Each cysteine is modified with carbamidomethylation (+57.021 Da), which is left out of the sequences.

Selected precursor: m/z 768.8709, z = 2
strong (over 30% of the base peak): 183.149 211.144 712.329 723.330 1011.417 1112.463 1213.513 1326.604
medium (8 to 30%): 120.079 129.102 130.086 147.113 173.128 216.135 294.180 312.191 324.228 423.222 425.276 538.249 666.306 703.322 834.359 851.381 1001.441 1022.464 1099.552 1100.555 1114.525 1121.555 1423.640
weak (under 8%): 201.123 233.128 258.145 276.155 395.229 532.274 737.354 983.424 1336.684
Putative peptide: IPLTTCQGGADFEK 0.99
Mods: only the fixed ones
Theoretical neutral mass: 1535.7290 Da
Precursor mass error: -1.1 ppm
Cleavages seen: 12 of 13
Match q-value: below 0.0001
Protein: Vacuolar protein sorting/targeting protein 10 (SMACR_04327, A0A8S9A505)
Protein's organism: Sordaria macrospora
Stretches of unproven order: G9-A10
Fragment matches: 120.079 -> immonium F, 129.102 -> y1-H2O, 130.086 -> y1-NH3, 147.113 -> y1, 183.149 -> a2, 211.144 -> b2, 258.145 -> y2-H2O, 276.155 -> y2, 294.180 -> internal PLT-H2O, 312.191 -> internal PLT, 324.228 -> b3, 423.222 -> y3, 425.276 -> b4, 538.249 -> y4, 666.306 -> y6, 703.322 -> y13-H2O 2+, 712.329 -> y13 2+, 723.330 -> y7, 834.359 -> y8-NH3, 851.381 -> y8, 1011.417 -> y9, 1112.463 -> y10, 1114.525 -> b11, 1213.513 -> y11, 1326.604 -> y12, 1423.640 -> y13

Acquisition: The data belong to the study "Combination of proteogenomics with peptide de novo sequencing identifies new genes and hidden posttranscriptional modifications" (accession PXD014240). Organism: Sordaria macrospora. Experimental condition: strain: R19027 (wild type); genotype: wild type; genome: PRJNA391581; material: mycelium; time: 7 days; medium: BMM liquid medium; method: trypsin digestion, pH 8. The proteins had been digested by trypsin.